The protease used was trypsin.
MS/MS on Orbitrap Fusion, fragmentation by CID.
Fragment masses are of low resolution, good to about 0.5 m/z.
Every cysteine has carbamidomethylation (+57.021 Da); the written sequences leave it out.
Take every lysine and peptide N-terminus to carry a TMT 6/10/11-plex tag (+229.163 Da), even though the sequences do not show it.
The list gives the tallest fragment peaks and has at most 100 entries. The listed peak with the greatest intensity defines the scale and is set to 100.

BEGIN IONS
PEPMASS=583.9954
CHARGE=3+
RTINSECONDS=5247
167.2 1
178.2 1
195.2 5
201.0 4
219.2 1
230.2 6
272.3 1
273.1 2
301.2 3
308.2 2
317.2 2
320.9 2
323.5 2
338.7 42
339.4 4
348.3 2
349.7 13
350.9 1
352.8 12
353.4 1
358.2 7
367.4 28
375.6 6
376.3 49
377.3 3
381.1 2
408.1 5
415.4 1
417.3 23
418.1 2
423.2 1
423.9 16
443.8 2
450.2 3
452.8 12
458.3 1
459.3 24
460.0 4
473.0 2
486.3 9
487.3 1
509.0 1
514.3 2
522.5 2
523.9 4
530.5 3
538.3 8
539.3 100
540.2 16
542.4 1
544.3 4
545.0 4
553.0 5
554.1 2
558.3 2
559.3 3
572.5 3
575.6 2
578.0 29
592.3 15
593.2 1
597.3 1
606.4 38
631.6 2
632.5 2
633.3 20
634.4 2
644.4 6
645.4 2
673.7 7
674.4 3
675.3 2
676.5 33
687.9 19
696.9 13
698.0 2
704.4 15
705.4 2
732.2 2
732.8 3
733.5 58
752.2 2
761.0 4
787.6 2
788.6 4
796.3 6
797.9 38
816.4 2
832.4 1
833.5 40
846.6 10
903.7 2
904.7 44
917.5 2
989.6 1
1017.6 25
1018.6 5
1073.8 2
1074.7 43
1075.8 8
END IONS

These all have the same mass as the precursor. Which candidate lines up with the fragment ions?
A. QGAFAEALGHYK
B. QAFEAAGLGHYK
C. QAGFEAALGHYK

A, which is QGAFAEALGHYK. Looking at matched b and y ions, we get 25 for A, 17 for B and 22 for C.

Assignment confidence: high
Peak identities:
338.7: y3++
349.7: y7+++
352.8: b5++
367.4: y4++ or y8-H2O+++
376.3: y1+
377.3: y1+ M+1
417.3: b6++
423.9: y5++
452.8: b7++
459.3: y6++ or y11-H2O+++
486.3: b3+
487.3: b3+ M+1
523.9: y7++
539.3: y2+
540.2: y2+ M+1
559.3: y8++
578.0: precursor-H2O+++
606.4: b10++
633.3: b4+ or y9++
676.5: y3+
687.9: b11++ or y11-H2O++
696.9: y11++
704.4: b5+
705.4: b5+ M+1
733.5: y4+
833.5: b6+
846.6: y5+
904.7: b7+
1017.6: b8+
1018.6: b8+ M+1
1074.7: b9+
1075.8: b9+ M+1